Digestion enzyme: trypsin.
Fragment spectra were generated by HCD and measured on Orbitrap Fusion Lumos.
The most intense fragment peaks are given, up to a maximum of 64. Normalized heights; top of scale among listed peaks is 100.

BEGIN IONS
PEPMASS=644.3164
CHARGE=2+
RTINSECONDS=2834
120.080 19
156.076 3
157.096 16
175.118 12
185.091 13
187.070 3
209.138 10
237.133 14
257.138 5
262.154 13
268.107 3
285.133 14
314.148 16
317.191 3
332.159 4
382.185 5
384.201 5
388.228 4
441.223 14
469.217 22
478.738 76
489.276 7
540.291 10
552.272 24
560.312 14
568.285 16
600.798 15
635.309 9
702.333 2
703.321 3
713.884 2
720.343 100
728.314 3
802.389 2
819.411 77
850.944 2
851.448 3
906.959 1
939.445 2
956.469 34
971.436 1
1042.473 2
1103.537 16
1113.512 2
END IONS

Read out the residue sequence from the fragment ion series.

Given a precursor m/z of 644.3164 and a charge of 2+, the neutral mass equals 1286.618 Da.

Beginning at water plus a proton (19.018), read the y ions from the C-terminus:
y1 175.118: +156.100 = R
y3 317.191: +142.073 = a mass that would fit A + A
y4 388.228: +71.037 = A
y5 489.276: +101.048 = T
y6 560.312: +71.036 = A
y7 720.343: +160.031 = C(+57.02)
y8 819.411: +99.068 = V
y9 956.469: +137.058 = H
y10 1103.537: +147.068 = F
Step from the final y ion to the whole peptide (MH+): 184.09 = a gap that could be P + S

With a proton (1.007) as the starting point, the b ladder from the N-terminus reads:
b2 185.091: +184.084 = a gap that could be P + S
b3 332.159: +147.068 = F
b4 469.217: +137.058 = H
b5 568.285: +99.068 = V
b6 728.314: +160.029 = C(+57.02)
b? 971.436: +243.122 = a gap that could be D + K, or R + S
b? 1042.473: +71.037 = A
b? 1113.512: +71.039 = A
Interval from the last b ion to the full peptide (MH+ less H2O): 156.10 = R

From these steps alone: <184.084>FHVC[Carbamidomethyl]ATAAAR.

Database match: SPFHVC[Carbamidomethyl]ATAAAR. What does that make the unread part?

184.084 = SP (calculated 184.085)
The peptide's calculated mass is 1286.619 Da.

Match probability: 99%
Fragment ions:
mz,ion
120.08,immonium F
157.10,a2
175.12,y1
185.09,b2
209.14,HV-CO internal
237.13,HV internal
257.14,FH-CO internal
285.13,FH internal
314.15,b3-H2O
317.19,y3
332.16,b3
382.19,PFH internal
384.20,FHV internal
388.23,y4
441.22,a4
469.22,b4
478.74,y9²⁺
489.28,y5
540.29,a5
552.27,y10²⁺
560.31,y6
568.29,b5
600.80,y11²⁺
635.31,p-H2O²⁺
702.33,y7-H2O
703.32,y7-NH3
720.34,y7
728.31,b6
802.39,y8-NH3
819.41,y8
939.45,y9-NH3
956.47,y9
971.44,b9
1042.47,b10
1103.54,y10
1113.51,b11